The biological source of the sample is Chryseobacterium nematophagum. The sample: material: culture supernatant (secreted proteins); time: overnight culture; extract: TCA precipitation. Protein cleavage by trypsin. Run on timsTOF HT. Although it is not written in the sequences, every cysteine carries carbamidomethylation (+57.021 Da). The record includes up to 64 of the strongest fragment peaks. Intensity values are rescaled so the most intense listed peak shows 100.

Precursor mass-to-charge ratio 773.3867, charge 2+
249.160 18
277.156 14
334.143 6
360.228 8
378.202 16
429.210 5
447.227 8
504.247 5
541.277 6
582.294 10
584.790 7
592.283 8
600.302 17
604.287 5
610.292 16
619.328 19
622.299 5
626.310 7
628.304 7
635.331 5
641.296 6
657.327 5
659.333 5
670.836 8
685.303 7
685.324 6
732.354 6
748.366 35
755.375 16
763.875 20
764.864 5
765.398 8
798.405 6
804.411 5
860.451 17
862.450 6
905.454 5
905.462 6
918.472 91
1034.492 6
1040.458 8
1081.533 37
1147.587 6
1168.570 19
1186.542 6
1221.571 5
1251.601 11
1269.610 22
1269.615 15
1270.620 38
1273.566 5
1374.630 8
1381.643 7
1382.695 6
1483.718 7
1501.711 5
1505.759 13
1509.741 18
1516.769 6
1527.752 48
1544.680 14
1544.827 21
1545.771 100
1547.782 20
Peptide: YLTSYGIEQMVNK (almost certain)
Modified residues: none
Stretches of unproven order: Q9-M10, V11-K13
Fragment annotation:
p	1545.771
y8	918.472
y9	1081.533
y6	748.366
y10	1168.570
y5	619.328
a2	249.160
a5	600.302
b5-H2O	610.292
b3	378.202
y11	1269.615
b2	277.156
y11-H2O	1251.601
b4-H2O	447.227
y3	360.228
y10^2	584.790
b12-H2O	1381.643
y11-H2O^2	626.310
b5	628.304
y9^2	541.277
b6	685.324
y12	1382.695
b10	1186.542
b7	798.405
a6	657.327
p-NH3^2	764.864